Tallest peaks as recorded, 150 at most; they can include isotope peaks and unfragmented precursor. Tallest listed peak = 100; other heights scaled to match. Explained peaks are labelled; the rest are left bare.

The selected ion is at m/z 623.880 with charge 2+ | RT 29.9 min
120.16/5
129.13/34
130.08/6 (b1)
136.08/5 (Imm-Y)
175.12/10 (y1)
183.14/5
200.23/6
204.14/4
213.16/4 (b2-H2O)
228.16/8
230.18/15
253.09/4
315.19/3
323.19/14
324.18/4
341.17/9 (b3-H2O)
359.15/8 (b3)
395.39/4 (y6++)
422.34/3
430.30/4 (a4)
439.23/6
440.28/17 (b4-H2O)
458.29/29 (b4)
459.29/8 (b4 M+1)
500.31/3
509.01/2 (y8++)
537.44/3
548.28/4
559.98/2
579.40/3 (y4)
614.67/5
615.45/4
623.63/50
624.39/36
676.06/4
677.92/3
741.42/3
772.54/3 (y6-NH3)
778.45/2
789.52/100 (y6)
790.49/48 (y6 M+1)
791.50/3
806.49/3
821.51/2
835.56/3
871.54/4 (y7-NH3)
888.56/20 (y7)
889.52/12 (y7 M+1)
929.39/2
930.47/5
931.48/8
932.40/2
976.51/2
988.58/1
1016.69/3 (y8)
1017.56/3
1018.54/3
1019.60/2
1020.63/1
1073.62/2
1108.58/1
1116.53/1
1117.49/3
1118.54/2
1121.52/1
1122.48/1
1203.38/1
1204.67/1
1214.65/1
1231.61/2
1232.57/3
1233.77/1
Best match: [Acetyl]-STKVPIYLKR
Posterior probability: 99%
Monoisotopic mass: 1245.7445 Da
Share of listed intensity explained: 51%
Backbone bonds with an ion: 6 of 9

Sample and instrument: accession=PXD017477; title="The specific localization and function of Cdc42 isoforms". The origin of the sample is Homo sapiens. Sample conditions: strain: HEK; material: cell lysate; extract: GFP-Trap immunoprecipitation, on-bead trypsin/LysC digest; time: 2 days after transfection. The peptides result from digestion with trypsin. Acquisition details: instrument Orbitrap Fusion, fragmentation HCD. Fragments were measured at unit resolution, so match them within 0.5 m/z.